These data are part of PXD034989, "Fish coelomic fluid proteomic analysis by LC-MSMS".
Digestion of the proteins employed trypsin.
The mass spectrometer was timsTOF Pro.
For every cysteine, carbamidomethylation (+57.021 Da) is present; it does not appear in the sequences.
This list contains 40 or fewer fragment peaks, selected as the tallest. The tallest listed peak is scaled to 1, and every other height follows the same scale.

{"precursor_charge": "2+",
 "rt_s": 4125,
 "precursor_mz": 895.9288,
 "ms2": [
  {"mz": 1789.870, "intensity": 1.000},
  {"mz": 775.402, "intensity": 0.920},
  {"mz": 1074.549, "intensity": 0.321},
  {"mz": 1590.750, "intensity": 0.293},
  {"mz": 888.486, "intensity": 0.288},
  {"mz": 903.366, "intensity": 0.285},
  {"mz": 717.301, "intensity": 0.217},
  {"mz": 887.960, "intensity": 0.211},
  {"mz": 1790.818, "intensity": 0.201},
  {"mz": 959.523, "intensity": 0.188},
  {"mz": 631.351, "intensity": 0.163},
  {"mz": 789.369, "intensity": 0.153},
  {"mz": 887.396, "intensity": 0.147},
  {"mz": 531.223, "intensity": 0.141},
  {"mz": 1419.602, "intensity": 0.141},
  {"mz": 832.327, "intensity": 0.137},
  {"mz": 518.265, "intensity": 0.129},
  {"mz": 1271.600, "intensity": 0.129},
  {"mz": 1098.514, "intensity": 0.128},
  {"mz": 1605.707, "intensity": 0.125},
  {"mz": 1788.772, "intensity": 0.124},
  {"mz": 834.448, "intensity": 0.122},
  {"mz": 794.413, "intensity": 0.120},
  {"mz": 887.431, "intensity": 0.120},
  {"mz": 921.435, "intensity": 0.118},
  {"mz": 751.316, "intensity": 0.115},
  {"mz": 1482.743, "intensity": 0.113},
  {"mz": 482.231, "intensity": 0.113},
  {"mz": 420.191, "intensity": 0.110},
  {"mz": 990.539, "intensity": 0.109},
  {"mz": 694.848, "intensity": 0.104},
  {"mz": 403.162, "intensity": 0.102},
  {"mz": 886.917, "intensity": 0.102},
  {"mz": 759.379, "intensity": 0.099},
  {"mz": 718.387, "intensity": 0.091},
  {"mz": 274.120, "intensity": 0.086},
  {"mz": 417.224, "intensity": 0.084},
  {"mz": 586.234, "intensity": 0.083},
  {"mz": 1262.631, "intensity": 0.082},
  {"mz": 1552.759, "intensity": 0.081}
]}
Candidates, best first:
* ICEQWDALGSLTQNR [near certain]
Mods: only the fixed ones
Monoisotopic mass: 1789.8417 Da
Error: +0.7 ppm
Matched intensity: 45%
Cleavages seen: 11 of 14
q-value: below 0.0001
Ions assigned: 274.120 = b2, 403.162 = b3, 417.224 = y3, 518.265 = y4, 531.223 = b4, 631.351 = y5, 694.848 = y12²⁺, 717.301 = b5, 718.387 = y6, 775.402 = y7, 832.327 = b6, 886.917 = precursor-H2O²⁺, 888.486 = y8, 903.366 = b7, 959.523 = y9, 1074.549 = y10